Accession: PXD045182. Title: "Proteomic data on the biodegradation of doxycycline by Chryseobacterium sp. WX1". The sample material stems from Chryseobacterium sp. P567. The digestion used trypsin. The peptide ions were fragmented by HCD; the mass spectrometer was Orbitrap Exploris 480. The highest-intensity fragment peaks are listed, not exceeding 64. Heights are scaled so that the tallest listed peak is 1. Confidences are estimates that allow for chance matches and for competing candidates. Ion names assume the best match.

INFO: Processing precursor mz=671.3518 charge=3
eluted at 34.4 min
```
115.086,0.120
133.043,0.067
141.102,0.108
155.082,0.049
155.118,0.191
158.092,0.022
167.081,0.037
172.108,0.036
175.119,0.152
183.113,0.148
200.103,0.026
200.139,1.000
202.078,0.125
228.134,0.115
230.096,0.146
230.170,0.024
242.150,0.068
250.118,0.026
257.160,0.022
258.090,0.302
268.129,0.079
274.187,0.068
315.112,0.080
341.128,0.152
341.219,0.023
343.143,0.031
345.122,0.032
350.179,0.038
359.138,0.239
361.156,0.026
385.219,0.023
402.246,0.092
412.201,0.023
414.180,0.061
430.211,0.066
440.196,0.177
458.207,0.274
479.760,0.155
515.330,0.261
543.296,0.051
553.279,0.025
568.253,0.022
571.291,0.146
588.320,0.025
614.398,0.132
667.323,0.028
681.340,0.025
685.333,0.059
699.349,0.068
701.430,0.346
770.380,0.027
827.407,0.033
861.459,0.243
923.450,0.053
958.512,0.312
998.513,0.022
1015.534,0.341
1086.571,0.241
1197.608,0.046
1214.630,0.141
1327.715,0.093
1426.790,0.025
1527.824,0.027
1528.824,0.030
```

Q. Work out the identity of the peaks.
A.
ion	m/z
y1 +R	175.119
y2 +V	274.187
y3 +Q	402.246
y4 +L	515.330
y5 +V	614.398
y6 +S	701.430
y7 +C(cam)	861.459
y8 +P	958.512
y8++	479.760
y9 +G	1015.534
y10 +A	1086.571
y11 +Q	1214.630
y12 +I	1327.715
y13 +V	1426.790
y14 +T	1527.824
b2 +NI	228.134
b6	685.333
y1-NH3	158.092
y2-NH3	257.160
y3-NH3	385.219
y9-NH3	998.513
y11-NH3	1197.608
b5-H2O	568.253
b6-H2O	667.323
a2	200.139
internal GP	155.082
internal QA-CO	172.108
internal QA	200.103
internal PC(cam)-CO	230.096
internal IQ	242.150
internal PC(cam)	258.090
internal GPC(cam)	315.112
internal PC(cam)T-H2O	341.128
internal VIQ	341.219
internal C(cam)TV-H2O	343.143
internal PC(cam)S	345.122
internal PC(cam)T	359.138
internal C(cam)TV	361.156
internal PC(cam)TV	458.207
internal PC(cam)TVI	571.291
internal PC(cam)TVIQ	699.349
C(cam) immonium	133.043
y14 iso1	1528.824

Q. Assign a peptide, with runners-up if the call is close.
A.
1. NIPC(cam)TVIQAGPC(cam)SVLQVR [almost certain]

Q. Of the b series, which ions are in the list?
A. b2 and b6.

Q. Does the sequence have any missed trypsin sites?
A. Missed sites: 0.